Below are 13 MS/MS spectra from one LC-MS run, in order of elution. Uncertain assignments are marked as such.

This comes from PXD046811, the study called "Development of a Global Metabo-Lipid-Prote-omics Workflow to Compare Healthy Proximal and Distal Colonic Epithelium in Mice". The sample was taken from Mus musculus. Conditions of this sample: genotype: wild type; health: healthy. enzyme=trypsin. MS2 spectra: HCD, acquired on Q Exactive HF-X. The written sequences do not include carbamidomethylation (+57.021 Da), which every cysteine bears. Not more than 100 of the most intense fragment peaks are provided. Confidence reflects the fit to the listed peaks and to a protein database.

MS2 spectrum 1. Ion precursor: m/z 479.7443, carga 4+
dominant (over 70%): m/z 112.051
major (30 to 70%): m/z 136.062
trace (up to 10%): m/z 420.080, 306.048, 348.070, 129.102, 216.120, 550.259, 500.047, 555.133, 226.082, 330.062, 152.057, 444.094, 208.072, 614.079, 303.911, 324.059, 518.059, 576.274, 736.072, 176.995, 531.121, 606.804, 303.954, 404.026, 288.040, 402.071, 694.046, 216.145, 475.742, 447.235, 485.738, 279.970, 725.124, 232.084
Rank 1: KFDEFFRELLENAEK selected as M+1
ID confidence: 20%
Other possibilities: KFDEFFRELLEN[Deamidated]AEK (5%)
Annotation under the best match:
485.738	b(7)^2
550.259	b(8)^2
606.804	b(9)^2
129.102	y(1)-H2O

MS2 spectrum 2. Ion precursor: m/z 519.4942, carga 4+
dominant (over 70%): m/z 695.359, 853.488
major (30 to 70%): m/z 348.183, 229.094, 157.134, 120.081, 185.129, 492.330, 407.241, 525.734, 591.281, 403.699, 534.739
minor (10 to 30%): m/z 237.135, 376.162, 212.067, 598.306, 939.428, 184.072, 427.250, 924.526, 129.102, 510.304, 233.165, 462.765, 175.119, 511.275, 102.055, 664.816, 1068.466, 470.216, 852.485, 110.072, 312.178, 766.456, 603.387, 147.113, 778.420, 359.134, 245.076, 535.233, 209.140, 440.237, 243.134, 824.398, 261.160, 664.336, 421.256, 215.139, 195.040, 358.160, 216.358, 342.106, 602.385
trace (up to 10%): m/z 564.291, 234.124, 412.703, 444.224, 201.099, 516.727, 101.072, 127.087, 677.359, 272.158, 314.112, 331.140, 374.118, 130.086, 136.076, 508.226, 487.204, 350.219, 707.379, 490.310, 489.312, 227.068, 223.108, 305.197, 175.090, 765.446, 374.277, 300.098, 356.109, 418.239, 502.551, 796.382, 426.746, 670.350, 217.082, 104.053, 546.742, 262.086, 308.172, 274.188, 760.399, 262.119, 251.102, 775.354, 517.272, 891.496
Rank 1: WLGKNNFFEDEPSAQHR
ID confidence: 90%
Modified residues: none; Matched intensity: 35%
Annotation:
175.119	y(1)
312.178	y(2)
440.237	y(3)
511.275	y(4)
598.306	y(5)
695.359	y(6)
348.183	y(6)^2
824.398	y(7)
412.703	y(7)^2
939.428	y(8)
470.216	y(8)^2
1068.466	y(9)
534.739	y(9)^2
403.699	y(7)-H2O^2
525.734	y(9)-H2O^2
356.109	int EDE-H2O
374.118	int EDE
376.162	int NNF
101.072	immonium Q
102.055	immonium E
110.072	immonium H
120.081	immonium F

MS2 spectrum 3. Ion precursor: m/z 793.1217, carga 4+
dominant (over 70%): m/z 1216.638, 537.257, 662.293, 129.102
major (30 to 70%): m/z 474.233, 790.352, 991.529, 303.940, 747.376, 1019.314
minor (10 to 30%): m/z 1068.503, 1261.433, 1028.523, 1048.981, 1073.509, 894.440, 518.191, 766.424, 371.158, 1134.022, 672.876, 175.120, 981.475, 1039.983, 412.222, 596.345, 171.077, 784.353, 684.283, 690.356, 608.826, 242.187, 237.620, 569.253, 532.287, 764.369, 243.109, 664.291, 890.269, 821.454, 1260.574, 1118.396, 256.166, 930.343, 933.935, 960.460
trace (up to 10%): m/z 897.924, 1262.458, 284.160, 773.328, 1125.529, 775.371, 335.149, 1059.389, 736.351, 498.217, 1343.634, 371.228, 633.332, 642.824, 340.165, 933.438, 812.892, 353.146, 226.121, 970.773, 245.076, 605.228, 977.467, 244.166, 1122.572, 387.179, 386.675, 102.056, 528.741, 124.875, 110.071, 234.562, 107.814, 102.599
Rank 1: GGAGPP[Oxidation]GPEGGKGPAGPP[Oxidation]GPP[Oxidation]GASGSP[Oxidation]GLQGMP[Oxidation]GER
ID confidence: 30%
Annotation:
175.120	y(1)
474.233	y(4)
237.620	y(4)^2
662.293	y(6)
790.352	y(7)
960.460	y(9)
1073.509	y(10)
537.257	y(10)^2
243.109	b(4)
340.165	b(5)
764.369	b(19)^2
812.892	b(20)^2
897.924	b(22)^2
933.438	b(23)^2
1048.981	b(26)^2
1134.022	b(28)^2
773.328	y(7)-NH3
386.675	y(7)-H2O^2
528.741	y(10)-NH3^2
1039.983	b(26)-H2O^2
226.121	int AGP
284.160	int P[Oxidation]GL
412.222	int P[Oxidation]GLQ
102.056	immonium E
933.935	b(23)^2 isotope

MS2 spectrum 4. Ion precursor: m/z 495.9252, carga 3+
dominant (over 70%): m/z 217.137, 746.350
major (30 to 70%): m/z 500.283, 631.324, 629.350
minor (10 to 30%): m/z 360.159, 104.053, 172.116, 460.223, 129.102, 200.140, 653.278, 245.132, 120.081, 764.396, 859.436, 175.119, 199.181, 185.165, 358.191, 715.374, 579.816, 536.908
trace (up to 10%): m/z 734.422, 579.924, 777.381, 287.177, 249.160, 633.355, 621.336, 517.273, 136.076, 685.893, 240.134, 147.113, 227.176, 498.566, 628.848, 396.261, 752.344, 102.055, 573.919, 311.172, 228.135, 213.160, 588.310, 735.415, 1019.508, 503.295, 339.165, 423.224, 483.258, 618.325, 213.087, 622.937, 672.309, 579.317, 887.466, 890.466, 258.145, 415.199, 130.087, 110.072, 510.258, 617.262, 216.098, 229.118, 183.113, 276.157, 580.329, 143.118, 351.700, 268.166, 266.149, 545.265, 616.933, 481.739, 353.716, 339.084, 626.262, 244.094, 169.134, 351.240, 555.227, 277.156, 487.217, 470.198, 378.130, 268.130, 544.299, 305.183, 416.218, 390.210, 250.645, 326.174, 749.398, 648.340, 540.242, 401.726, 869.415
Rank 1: AN[Ammonia-loss]VAKPGLVDDFEK
ID confidence: 40%
Annotation:
147.113	y(1)
276.157	y(2)
423.224	y(3)
653.278	y(5)
752.344	y(6)
1019.508	y(9)
510.258	y(9)^2
268.130	b(3)
339.165	b(4)
621.336	b(7)
311.172	b(7)^2
734.422	b(8)
129.102	y(1)-H2O
130.087	y(1)-NH3
258.145	y(2)-H2O
240.134	a(3)
102.055	immonium E
120.081	immonium F

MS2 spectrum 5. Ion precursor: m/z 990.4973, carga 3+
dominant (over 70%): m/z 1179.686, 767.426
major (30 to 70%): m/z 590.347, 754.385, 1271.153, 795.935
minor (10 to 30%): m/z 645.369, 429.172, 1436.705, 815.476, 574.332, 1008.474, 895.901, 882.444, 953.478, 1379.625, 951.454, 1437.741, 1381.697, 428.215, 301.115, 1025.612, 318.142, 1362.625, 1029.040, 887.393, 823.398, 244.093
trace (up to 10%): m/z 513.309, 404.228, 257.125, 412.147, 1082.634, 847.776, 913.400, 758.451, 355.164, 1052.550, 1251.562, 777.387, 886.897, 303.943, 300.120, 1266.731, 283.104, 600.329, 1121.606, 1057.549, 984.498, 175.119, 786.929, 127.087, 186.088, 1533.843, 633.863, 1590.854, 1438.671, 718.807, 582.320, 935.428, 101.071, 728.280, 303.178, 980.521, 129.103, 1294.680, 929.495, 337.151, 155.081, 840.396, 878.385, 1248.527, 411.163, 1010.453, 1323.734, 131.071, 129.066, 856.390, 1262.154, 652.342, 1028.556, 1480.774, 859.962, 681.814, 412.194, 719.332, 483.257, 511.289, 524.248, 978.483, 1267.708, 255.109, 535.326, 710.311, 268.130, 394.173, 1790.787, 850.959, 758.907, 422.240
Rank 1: GDAGQP[Oxidation]GEKGPP[Oxidation]GAQGPP[Oxidation]GSPGPLGIAGLTGAR
ID confidence: 70%
Annotation:
175.119	y(1)
303.178	y(3)
404.228	y(4)
574.332	y(6)
645.369	y(7)
758.451	y(8)
815.476	y(9)
1025.612	y(11)
513.309	y(11)^2
1082.634	y(12)
1179.686	y(13)
590.347	y(13)^2
1266.731	y(14)
633.863	y(14)^2
1323.734	y(15)
1533.843	y(17)
767.426	y(17)^2
1590.854	y(18)
795.935	y(18)^2
859.962	y(19)^2
980.521	y(22)^2
1029.040	y(23)^2
1057.549	y(24)^2
1121.606	y(25)^2
1271.153	y(28)^2
244.093	b(3)
301.115	b(4)
429.172	b(5)
728.280	b(8)
856.390	b(9)
913.400	b(10)
1010.453	b(11)
1251.562	b(14)
1379.625	b(15)
1790.787	b(20)
895.901	b(20)^2
758.907	y(17)-NH3^2
786.929	y(18)-H2O^2
850.959	y(19)-H2O^2
1262.154	y(28)-H2O^2
283.104	b(4)-H2O
411.163	b(5)-H2O
412.147	b(5)-NH3
710.311	b(16)-NH3^2
886.897	b(20)-H2O^2
887.393	b(20)-NH3^2
935.428	b(21)-H2O^2
984.498	precursor-H2O^3
127.087	int GP-CO
129.066	int AG
155.081	int GP
186.088	int GQ
257.125	int AGQ
268.130	int GPP[Oxidation]
300.120	int P[Oxidation]GE
355.164	int PP[Oxidation]GS
422.240	int PGPLG
428.215	int P[Oxidation]GEK
524.248	int PP[Oxidation]GAQG
535.326	int PGPLGI
101.071	immonium Q

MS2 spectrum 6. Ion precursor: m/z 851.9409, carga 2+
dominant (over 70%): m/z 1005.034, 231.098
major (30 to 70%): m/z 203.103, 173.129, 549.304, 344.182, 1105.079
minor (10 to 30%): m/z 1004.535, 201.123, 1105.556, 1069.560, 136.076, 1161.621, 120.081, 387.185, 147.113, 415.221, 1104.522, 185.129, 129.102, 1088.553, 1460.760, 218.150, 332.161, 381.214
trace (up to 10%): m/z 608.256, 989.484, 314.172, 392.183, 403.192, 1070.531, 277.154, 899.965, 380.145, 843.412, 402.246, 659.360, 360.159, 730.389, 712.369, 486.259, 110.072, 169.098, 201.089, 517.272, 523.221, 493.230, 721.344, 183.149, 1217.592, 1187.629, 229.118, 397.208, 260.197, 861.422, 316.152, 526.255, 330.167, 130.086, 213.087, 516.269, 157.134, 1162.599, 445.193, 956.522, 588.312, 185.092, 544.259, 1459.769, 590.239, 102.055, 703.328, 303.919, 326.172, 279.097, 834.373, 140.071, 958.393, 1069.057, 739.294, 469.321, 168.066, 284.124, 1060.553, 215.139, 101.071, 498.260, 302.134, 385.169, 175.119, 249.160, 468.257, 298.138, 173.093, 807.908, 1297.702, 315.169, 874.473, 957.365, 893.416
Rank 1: TATEIVVQMAAAN[Deamidated]GIGR
ID confidence: 85%
Modified residues: deamidation on N13; Matched intensity: 9%; Protein's organism: Mus musculus
Annotation:
175.119	y(1)
402.246	y(4)
517.272	y(5)
588.312	y(6)
659.360	y(7)
730.389	y(8)
861.422	y(9)
989.484	y(10)
1088.553	y(11)
1187.629	y(12)
173.093	b(2)
516.269	b(5)
385.169	b(4)-H2O
498.260	b(5)-H2O
101.071	immonium Q
102.055	immonium E

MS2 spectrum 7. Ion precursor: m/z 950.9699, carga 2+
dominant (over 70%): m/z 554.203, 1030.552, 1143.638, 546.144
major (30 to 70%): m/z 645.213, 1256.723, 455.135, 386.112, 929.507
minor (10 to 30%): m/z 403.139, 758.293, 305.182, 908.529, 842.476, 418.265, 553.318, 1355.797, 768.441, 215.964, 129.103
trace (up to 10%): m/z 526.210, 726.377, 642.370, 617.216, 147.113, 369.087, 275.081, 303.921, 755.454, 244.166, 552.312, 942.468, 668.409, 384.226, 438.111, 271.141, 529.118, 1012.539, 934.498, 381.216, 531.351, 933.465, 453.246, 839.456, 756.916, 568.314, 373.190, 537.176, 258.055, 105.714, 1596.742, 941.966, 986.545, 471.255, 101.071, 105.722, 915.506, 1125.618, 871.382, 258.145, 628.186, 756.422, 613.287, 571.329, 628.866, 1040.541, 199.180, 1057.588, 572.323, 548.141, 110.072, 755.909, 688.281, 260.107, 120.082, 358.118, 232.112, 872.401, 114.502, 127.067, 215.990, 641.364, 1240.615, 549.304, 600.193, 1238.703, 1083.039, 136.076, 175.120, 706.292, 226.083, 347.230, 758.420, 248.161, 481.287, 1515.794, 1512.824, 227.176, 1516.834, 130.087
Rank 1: CNQ[Ammonia-loss]CVIITSSSHLLGTK
ID confidence: 65%
Other possibilities: CN[Ammonia-loss]QCVIITSSSHLLGTK (10%)
Annotation under the best match:
147.113	y(1)
248.161	y(2)
305.182	y(3)
418.265	y(4)
531.351	y(5)
668.409	y(6)
842.476	y(8)
929.507	y(9)
1030.552	y(10)
1143.638	y(11)
572.323	y(11)^2
1256.723	y(12)
628.866	y(12)^2
1355.797	y(13)
758.420	y(14)^2
275.081	b(2)
386.112	b(3)
546.144	b(4)
645.213	b(5)
758.293	b(6)
871.382	b(7)
1596.742	b(14)
129.103	y(1)-H2O
130.087	y(1)-NH3
1012.539	y(10)-H2O
1125.618	y(11)-H2O
1238.703	y(12)-H2O
258.055	b(2)-NH3
369.087	b(3)-NH3
529.118	b(4)-NH3
628.186	b(5)-NH3
358.118	a(3)
617.216	a(5)
941.966	precursor-H2O^2
199.180	int II-CO
226.083	int NQ[Ammonia-loss]
227.176	int II
232.112	int CV-CO
260.107	int CV
373.190	int CVI
110.072	immonium H
942.468	precursor-H2O^2 isotope

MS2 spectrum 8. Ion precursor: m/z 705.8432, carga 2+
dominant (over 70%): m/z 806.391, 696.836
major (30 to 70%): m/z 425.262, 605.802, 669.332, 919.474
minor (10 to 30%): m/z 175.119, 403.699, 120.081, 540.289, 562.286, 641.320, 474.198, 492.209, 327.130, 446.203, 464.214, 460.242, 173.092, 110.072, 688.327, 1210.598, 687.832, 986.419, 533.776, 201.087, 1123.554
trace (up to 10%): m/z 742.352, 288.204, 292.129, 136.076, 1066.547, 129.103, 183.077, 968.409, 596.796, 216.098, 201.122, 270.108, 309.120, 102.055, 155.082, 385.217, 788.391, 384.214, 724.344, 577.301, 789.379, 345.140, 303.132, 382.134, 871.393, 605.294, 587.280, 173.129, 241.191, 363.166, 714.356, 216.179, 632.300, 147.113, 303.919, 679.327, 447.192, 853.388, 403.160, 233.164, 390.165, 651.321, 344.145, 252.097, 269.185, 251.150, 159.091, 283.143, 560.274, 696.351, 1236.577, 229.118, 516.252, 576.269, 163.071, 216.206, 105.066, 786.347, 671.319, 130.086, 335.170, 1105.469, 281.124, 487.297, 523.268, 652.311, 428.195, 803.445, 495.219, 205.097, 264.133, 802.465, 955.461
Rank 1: EASGFIHEDHLR
ID confidence: 99%
Modified residues: none; Matched intensity: 79%; Protein's organism: Mus musculus
Annotation:
175.119	y(1)
288.204	y(2)
425.262	y(3)
540.289	y(4)
669.332	y(5)
806.391	y(6)
403.699	y(6)^2
919.474	y(7)
460.242	y(7)^2
1066.547	y(8)
533.776	y(8)^2
562.286	y(9)^2
1210.598	y(10)
605.802	y(10)^2
641.320	y(11)^2
201.087	b(2)
345.140	b(4)
492.209	b(5)
605.294	b(6)
742.352	b(7)
871.393	b(8)
986.419	b(9)
651.321	y(5)-H2O
652.311	y(5)-NH3
596.796	y(10)-H2O^2
183.077	b(2)-H2O
270.108	b(3)-H2O
327.130	b(4)-H2O
474.198	b(5)-H2O
587.280	b(6)-H2O
724.344	b(7)-H2O
853.388	b(8)-H2O
968.409	b(9)-H2O
1105.469	b(10)-H2O
102.055	a(1)
173.092	a(2)
464.214	a(5)
577.301	a(6)
714.356	a(7)
696.836	precursor-H2O^2
205.097	int GF
216.098	int ASG
251.150	int IH
292.129	int SGF
363.166	int ASGF
382.134	int HED
495.219	int IHED
110.072	immonium H
120.081	immonium F

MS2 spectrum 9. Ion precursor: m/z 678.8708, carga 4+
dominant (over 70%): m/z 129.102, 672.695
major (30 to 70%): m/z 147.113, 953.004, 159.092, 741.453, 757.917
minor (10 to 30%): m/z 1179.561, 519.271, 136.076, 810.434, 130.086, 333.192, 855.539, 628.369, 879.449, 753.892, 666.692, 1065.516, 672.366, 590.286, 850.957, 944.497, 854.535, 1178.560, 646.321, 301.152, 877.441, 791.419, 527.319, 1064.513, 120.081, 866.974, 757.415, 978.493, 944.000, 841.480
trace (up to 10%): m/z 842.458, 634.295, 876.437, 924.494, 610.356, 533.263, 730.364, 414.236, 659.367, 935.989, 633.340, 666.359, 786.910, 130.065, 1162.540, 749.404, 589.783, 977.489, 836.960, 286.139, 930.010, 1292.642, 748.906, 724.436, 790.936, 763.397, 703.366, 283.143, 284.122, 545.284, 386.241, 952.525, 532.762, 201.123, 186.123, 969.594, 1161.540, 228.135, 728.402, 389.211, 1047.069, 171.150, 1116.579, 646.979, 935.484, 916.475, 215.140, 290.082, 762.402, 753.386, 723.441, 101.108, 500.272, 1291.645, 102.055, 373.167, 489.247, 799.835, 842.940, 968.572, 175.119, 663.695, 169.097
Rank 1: AKTELQGLIGQLDEVSLEKNPCIR selected as M+1
ID confidence: 85%
Modified residues: only the fixed ones; Matched intensity: 8%; Protein's organism: Mus musculus
Annotation:
175.119	y(1)
545.284	y(4)
916.475	y(7)
1116.579	y(9)
730.364	y(12)^2
786.910	y(13)^2
879.449	y(15)^2
935.989	y(16)^2
728.402	b(7)
841.480	b(8)
748.906	b(14)^2
101.108	immonium K
102.055	immonium E
749.404	b(14)^2 isotope

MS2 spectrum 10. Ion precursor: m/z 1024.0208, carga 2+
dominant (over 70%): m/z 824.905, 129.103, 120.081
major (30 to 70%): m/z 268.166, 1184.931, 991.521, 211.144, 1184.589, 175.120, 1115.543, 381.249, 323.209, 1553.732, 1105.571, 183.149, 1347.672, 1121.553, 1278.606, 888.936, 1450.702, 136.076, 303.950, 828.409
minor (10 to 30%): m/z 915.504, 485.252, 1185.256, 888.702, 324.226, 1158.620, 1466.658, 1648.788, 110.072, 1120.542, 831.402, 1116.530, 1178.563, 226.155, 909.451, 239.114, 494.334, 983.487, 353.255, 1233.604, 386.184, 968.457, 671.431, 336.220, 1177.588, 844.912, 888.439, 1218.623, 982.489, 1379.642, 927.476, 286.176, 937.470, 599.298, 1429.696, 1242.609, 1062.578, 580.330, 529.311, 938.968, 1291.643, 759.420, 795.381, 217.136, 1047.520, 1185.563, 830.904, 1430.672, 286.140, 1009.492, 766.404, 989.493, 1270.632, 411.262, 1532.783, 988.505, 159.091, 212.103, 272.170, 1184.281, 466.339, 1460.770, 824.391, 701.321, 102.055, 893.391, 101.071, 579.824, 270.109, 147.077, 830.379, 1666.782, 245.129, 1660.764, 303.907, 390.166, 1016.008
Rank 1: GLPLISSTYGMVSAAYTSTK
ID confidence: 99%
Modified residues: none; Matched intensity: 29%; Protein's organism: Mus musculus
Annotation:
599.298	y(5)
828.409	y(8)
927.476	y(9)
1115.543	y(11)
1278.606	y(12)
1379.642	y(13)
1466.658	y(14)
1553.732	y(15)
1666.782	y(16)
938.968	y(18)^2
268.166	b(3)
381.249	b(4)
494.334	b(5)
129.103	y(1)-H2O
909.451	y(9)-H2O
1648.788	y(16)-H2O
824.905	y(16)-H2O^2
353.255	a(4)
466.339	a(5)
324.226	int LPL
411.262	int PLIS
136.076	immonium Y

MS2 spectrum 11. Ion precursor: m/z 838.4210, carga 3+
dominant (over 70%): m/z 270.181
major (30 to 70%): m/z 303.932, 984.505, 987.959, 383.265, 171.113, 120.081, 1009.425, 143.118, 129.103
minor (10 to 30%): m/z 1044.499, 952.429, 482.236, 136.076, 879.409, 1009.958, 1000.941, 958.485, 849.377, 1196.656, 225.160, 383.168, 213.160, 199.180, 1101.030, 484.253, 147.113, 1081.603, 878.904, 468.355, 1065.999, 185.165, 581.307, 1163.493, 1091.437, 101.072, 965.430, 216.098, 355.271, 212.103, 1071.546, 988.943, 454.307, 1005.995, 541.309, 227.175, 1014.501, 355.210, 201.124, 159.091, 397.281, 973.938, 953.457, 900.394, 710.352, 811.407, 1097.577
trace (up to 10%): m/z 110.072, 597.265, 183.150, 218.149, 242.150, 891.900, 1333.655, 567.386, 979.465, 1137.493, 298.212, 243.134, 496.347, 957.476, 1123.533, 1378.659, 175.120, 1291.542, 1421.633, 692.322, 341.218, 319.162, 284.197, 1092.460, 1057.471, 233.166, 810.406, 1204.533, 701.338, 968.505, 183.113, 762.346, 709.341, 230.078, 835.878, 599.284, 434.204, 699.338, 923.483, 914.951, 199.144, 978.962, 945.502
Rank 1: GLVLIAFSQYLQK[Carbamyl]CSYDEHAK
ID confidence: 70%
Annotation:
147.113	y(1)
218.149	y(2)
355.210	y(3)
484.253	y(4)
599.284	y(5)
762.346	y(6)
849.377	y(7)
1421.633	y(11)
900.394	y(14)^2
973.938	y(15)^2
1065.999	y(17)^2
171.113	b(2)
270.181	b(3)
383.265	b(4)
496.347	b(5)
567.386	b(6)
129.103	y(1)-H2O
201.124	y(2)-NH3
1163.493	y(9)-NH3
1291.542	y(10)-NH3
891.900	y(14)-NH3^2
965.430	y(15)-NH3^2
1000.941	y(16)-NH3^2
1057.471	y(17)-NH3^2
143.118	a(2)
355.271	a(4)
468.355	a(5)
298.212	int LIA
397.281	int VLIA
434.204	int AFSQ
101.072	immonium Q
110.072	immonium H
120.081	immonium F
136.076	immonium Y

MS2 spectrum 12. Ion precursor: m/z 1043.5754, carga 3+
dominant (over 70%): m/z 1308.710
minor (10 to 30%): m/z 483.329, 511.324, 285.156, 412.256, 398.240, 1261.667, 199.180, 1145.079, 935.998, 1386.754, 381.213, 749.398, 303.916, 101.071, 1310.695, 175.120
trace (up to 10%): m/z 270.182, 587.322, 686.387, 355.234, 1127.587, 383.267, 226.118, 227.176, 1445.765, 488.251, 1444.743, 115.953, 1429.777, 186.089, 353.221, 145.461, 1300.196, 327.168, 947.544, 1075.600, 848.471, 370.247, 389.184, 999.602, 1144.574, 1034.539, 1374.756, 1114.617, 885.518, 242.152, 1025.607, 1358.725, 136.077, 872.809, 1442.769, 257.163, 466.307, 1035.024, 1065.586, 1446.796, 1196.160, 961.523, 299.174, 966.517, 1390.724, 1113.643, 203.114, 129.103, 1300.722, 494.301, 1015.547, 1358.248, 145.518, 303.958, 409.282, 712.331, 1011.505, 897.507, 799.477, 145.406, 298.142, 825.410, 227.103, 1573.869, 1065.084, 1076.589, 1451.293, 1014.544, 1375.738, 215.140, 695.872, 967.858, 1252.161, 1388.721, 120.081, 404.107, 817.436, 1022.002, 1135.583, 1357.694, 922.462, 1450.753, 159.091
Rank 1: LLQGVPQYVVVITSGKSEDEVGEVAQILR selected as M+2
ID confidence: 90%
Modified residues: none; Matched intensity: 48%; Protein's organism: Mus musculus
Annotation:
175.120	y(1)
885.518	y(8)
1113.643	y(10)
1357.694	y(12)
1444.743	y(13)
1015.547	y(19)^2
1065.084	y(20)^2
1114.617	y(21)^2
1196.160	y(22)^2
1308.710	y(24)^2
1358.248	y(25)^2
1386.754	y(26)^2
1450.753	y(27)^2
227.176	b(2)
355.234	b(3)
412.256	b(4)
511.324	b(5)
1300.196	y(24)-NH3^2
494.301	b(5)-NH3
199.180	a(2)
483.329	a(5)
285.156	int QGV
299.174	int LQG
389.184	int PQY
398.240	int LQGV
488.251	int VPQY
587.322	int PQYVV
686.387	int PQYVVV
101.071	immonium Q
136.077	immonium Y
1065.586	y(20)^2 isotope

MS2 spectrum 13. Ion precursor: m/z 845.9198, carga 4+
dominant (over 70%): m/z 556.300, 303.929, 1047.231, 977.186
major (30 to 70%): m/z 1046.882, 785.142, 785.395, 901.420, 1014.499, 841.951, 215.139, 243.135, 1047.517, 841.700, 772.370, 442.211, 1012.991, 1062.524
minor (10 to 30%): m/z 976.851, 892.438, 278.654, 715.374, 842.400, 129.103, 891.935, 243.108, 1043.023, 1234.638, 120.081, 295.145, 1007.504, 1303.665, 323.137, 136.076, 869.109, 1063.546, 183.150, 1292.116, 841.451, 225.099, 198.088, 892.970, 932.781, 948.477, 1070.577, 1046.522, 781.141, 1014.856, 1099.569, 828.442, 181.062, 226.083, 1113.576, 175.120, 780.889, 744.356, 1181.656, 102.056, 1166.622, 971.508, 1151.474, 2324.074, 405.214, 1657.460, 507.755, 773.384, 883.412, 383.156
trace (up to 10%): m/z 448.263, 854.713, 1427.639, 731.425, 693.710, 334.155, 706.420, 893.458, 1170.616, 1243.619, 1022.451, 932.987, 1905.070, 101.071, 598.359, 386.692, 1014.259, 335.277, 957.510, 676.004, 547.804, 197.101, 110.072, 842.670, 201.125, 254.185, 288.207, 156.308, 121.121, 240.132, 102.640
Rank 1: IEPPDTGLYYDEYLKQVIEVLETDPHFR selected as M+1
ID confidence: 60%
Other possibilities: IEPPDTGLYYDEYLKQ[Deamidated]VIEVLETDPHFR (25%)
Protein's organism: Mus musculus
Annotation under the best match:
175.120	y(1)
556.300	y(4)
278.654	y(4)^2
772.370	y(6)
386.692	y(6)^2
901.420	y(7)
1014.499	y(8)
507.755	y(8)^2
1113.576	y(9)
1046.522	y(26)^3
785.142	y(26)^4
243.135	b(2)
1012.991	b(17)^2
883.412	y(7)-H2O
442.211	y(7)-H2O^2
215.139	a(2)
101.071	immonium Q
102.056	immonium E
110.072	immonium H
120.081	immonium F
136.076	immonium Y
785.395	y(26)^4 isotope